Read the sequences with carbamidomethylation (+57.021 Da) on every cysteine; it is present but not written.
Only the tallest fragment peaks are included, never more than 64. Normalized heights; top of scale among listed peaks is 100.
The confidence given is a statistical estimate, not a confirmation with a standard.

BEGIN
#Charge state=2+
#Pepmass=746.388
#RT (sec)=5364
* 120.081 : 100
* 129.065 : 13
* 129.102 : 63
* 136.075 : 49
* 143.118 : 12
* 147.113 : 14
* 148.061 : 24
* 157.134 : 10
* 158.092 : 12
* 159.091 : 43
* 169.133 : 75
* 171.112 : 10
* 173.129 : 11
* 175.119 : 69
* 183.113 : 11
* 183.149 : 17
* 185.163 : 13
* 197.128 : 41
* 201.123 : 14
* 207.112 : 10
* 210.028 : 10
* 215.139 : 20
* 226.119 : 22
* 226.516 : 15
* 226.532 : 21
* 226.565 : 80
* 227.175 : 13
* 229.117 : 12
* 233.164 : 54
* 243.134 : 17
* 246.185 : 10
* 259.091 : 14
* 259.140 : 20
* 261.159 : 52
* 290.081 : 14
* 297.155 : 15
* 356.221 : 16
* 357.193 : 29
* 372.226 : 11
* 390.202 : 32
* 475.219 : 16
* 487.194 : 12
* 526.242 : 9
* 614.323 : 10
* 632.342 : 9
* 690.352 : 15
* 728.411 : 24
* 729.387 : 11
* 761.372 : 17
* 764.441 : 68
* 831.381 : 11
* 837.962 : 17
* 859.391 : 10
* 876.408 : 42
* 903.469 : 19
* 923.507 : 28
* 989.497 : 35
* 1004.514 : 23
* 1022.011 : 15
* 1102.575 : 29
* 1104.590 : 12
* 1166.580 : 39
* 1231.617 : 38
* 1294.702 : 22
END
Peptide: FIEILDELNTER 0.99
PTMs: none | Formula: C66H106N16O23 | Explained intensity: 32% | Backbone bonds with an ion: 7 of 11 | Organism: Fervidobacterium pennivorans | Order taken from the database: F1-I2, L8-E11
Explained peaks: immonium F 120.081, y1-NH3 158.092, y1 175.119, a2 233.164, b2 261.159, IEI internal 356.221, b3 390.202, y5-H2O 614.323, y5 632.342, y6 761.372, y7-NH3 859.391, y7 876.408, y8 989.497, y9 1102.575, y10 1231.617

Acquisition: The sample material stems from Fervidobacterium pennivorans DSM 9078. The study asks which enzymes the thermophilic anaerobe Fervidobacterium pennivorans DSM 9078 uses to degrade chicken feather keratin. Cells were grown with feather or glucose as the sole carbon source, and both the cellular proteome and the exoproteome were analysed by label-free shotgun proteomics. Recorded for this sample: strain: DSM 9078; genome: CP003260. The digesting enzyme was trypsin. The mass spectrometer was Orbitrap Exploris 480.